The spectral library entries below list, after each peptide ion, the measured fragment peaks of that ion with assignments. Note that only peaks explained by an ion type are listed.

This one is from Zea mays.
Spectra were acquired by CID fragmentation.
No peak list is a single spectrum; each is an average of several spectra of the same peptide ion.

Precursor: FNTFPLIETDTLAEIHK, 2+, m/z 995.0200
262.116	139	b2
284.166	286	y2
345.149	656	b3-H2O
363.160	956	b3
482.230	415	a4
492.214	698	b4-H2O
493.224	267	b4-H2O iso1
510.224	700	b4
511.235	328	b4 iso1
526.290	414	y4
589.267	200	b5-H2O
597.328	418	y5
710.417	136	y6
720.350	375	b6
731.382	132	y13-H2O++
740.391	800	y13++
740.902	999	y13++ iso1
805.428	171	y14-NH3++
811.455	478	y7
813.931	189	y14++
833.441	726	b7
962.481	393	b8
986.008	335	parent-H2O++
1027.527	521	y9
1156.566	306	y10
1382.755	139	y12
1479.794	677	y13
Confidence: near certain, 99%

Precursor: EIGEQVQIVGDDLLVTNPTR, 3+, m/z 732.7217
373.212	167	y3
391.721	60	y7-H2O++
401.158	116	internal GDDL
411.180	79	b4-H2O
487.255	211	y4
539.237	129	b5-H2O
557.249	96	b5
588.303	612	y5
638.303	183	b6-H2O
656.319	139	b6
670.341	53	y6-NH3
687.366	999	y6
783.434	50	y7-NH3
784.371	309	b7
800.450	461	y7
879.443	91	b8-H2O
880.449	98	b8-NH3
897.456	267	b8
913.543	139	y8
979.516	64	b9-NH3
996.536	69	b9
1028.553	54	y9
1200.616	81	y11
1201.607	102	y11 iso1
1283.590	70	b12
1299.684	52	y12
1396.677	81	b13
Confidence: near certain, 99%

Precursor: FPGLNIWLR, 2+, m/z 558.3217
245.124	34	b2
268.160	37	internal PGL
288.198	35	y2
302.146	49	b3
382.203	68	internal PGLN
387.232	45	a4
415.228	31	b4
457.246	35	y3-NH3
474.275	232	y3
476.268	44	y8-NH3++
484.779	689	y8++
495.285	43	internal PGLNI
587.357	204	y4
614.355	25	a6
642.354	28	b6
681.364	33	internal PGLNIW
684.375	44	y5-NH3
701.399	514	y5
814.484	231	y6
854.475	40	y7-NH3
871.503	999	y7
951.528	22	y8-NH3
968.555	315	y8
Confidence: near certain, 99%

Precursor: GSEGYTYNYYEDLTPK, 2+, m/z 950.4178
244.160	421	y2
331.119	263	b4
345.207	537	y3
458.290	234	y4
466.186	801	a5
476.170	423	b5-H2O
494.180	685	b5
567.232	295	a6
573.315	433	y5
577.216	558	b6-H2O
595.227	776	b6
702.357	527	y6
730.294	260	a7
740.279	558	b7-H2O
758.291	507	b7
785.346	265	y12++
813.861	236	y13++
855.308	256	b8-NH3
865.417	978	y7
872.330	285	b8
878.380	274	y14++
941.401	734	parent-H2O++
941.898	999	parent-NH3++
1018.372	167	b9-NH3
1028.480	660	y8
1035.391	306	b9
1142.520	736	y9
1305.583	475	y10
1406.630	474	y11
Confidence: near certain, 99%